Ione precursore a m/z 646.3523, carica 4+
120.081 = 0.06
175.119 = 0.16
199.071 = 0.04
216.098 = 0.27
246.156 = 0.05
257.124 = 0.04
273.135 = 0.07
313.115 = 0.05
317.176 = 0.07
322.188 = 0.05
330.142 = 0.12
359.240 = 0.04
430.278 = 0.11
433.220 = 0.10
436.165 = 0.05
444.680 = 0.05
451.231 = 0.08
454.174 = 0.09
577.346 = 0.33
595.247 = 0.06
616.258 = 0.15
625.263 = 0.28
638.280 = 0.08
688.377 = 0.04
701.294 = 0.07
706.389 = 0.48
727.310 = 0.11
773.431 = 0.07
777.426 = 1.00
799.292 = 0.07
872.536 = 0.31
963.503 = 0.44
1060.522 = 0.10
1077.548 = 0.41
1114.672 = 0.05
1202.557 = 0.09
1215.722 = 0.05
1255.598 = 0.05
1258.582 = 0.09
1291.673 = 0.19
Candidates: {"TLGHTNINSVGC[Carbamidomethyl]ITGK[Carbamidomethyl]PLFLGGIR": "40%"}
Measured neutral mass: 2581.380 Da
Matched peaks: 120.081 = imm F | 175.119 = y(1) | 773.431 = y(14)(2+) | 872.536 = y(8) | 1114.672 = y(10) | 1215.722 = y(11)

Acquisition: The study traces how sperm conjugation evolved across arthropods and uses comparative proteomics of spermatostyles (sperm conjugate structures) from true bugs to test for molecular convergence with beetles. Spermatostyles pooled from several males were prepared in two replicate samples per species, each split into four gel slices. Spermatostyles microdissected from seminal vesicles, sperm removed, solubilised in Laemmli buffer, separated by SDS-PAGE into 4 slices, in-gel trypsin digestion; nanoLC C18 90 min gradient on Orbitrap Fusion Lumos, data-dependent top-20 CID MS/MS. Proteins were proteolysed with trypsin. The data come from Orbitrap Fusion Lumos.